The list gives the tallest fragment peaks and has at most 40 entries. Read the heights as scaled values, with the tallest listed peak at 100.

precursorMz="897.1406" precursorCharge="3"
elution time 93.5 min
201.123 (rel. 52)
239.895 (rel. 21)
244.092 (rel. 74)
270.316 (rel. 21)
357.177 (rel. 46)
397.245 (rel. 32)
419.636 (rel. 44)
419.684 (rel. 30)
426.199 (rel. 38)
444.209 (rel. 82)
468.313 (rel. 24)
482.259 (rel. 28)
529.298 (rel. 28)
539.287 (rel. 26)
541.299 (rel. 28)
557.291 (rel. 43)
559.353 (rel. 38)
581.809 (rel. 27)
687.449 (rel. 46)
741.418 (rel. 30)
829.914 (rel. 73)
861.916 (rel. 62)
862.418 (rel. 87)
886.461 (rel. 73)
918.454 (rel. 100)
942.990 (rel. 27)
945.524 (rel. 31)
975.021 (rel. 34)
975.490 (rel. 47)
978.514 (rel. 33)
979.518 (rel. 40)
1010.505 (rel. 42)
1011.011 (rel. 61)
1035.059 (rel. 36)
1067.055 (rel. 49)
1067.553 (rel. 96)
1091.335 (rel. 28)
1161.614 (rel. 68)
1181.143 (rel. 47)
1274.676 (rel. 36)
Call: SLQDIIAILGM[Oxidation]DELSEE[Methyl]DKLTVAR, toss-up, 60%; SLQDIIAILGM[Oxidation]DELSEED[Methyl]KLTVAR, long shot, 20%; SLQDIIAILGM[Oxidation]DELSE[Methyl]EDKLTVAR, long shot, 5%
Protein match: ATP synthase subunit beta (LOC103512041, A0A3Q0J398) | Location: 202-225 | Observed mass: 2688.400 Da
Labelled peaks, assuming the first:
* 201.123 = b2
* 244.092 = internal QD
* 357.177 = internal LQD
* 426.199 = b4-H2O
* 444.209 = b4
* 529.298 = a5
* 539.287 = b5-H2O
* 557.291 = b5
* 559.353 = y5
* 687.449 = y6
* 741.418 = b7
* 829.914 = y15-CH4SO²⁺
* 861.916 = y15²⁺
* 862.418 = y15²⁺ M+1
* 886.461 = y16-CH4SO²⁺
* 918.454 = y16²⁺
* 945.524 = y8
* 978.514 = y18-CH4SO²⁺
* 1010.505 = y18²⁺
* 1011.011 = y18²⁺ M+1
* 1035.059 = y19-CH4SO²⁺
* 1067.055 = y19²⁺
* 1067.553 = y19²⁺ M+1
* 1161.614 = y10
* 1274.676 = y11

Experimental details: The biological source of the sample is Diaphorina citri. The protease used was trypsin. Spectra were acquired on Q Exactive.